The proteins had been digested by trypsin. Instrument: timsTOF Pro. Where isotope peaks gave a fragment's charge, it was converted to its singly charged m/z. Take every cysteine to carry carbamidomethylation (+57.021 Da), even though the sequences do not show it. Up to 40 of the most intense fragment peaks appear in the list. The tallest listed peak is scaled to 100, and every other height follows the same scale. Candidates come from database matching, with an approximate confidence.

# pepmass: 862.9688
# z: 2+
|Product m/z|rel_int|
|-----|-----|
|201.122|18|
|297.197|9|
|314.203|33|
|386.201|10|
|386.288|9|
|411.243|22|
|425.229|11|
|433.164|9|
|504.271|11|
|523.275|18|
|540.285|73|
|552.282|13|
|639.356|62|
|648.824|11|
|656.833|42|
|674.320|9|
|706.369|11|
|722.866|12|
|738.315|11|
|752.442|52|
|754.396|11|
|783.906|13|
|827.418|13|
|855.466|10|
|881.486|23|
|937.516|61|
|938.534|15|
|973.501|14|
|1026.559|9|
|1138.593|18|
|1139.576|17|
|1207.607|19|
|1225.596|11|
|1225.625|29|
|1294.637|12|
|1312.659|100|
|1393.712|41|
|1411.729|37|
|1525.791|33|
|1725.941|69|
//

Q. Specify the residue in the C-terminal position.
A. That is arginine (R).

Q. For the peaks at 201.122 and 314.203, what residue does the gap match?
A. The gap is 113.081, which matches leucine or isoleucine (L/I), residue mass 113.084.

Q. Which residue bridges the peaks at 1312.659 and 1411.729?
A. The gap comes to 99.070. The residue that fits is valine (V), residue mass 99.068.

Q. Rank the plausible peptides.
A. SILVSSNSGQIVEHVR
Est. probability: 99%

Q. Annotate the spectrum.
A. 411.24 y3, 540.29 y4, 639.36 y5, 752.44 y6, 937.52 y8, 1138.59 y10, 1225.63 y11, 1312.66 y12, 656.83 y12++, 1411.73 y13, 706.37 y13++, 201.12 b2, 314.20 b3, 973.50 b10, 504.27 y9-NH3++, 1207.61 y11-H2O, 1294.64 y12-H2O, 1393.71 y13-H2O, 754.40 y14-NH3++, 827.42 b9-H2O, 386.20 internal SGQI